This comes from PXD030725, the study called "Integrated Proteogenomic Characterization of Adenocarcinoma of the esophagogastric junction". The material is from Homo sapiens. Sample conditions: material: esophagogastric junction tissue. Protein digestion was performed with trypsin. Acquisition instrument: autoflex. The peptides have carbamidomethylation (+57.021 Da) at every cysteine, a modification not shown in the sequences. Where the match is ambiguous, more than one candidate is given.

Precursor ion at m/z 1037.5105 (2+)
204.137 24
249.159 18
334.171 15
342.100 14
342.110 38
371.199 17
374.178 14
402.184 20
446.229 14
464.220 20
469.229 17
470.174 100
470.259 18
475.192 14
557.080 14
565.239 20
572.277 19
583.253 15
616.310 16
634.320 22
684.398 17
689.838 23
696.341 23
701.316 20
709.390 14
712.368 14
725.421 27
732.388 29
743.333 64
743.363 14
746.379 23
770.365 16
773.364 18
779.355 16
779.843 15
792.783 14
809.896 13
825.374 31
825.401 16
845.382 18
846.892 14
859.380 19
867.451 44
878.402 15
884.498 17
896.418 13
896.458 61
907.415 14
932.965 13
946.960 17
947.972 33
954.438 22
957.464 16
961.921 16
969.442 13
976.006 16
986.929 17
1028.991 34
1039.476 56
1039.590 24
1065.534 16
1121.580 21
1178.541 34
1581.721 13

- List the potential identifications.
  FLAQLHGEPQQELLQCY (prob. 99%)

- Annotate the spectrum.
  342.110 is y2 +CY, 470.174 is y3 +Q, 583.253 is y4 +L, 696.341 is y5 +L, 825.374 is y6 +E, 1178.541 is y9 +PQQ, 907.415 is y15++, 896.458 is b8, 1121.580 is b10 +PQ, 689.838 is b12++ +QE, 746.379 is b13++ +L, 946.960 is b16++ +LQC, 565.239 is y4-H2O, 616.310 is b11-H2O++, 1028.991 is precursor-NH3++

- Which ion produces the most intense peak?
  m/z 470.174: y3, the last 3 residues (QCY), charge 1+.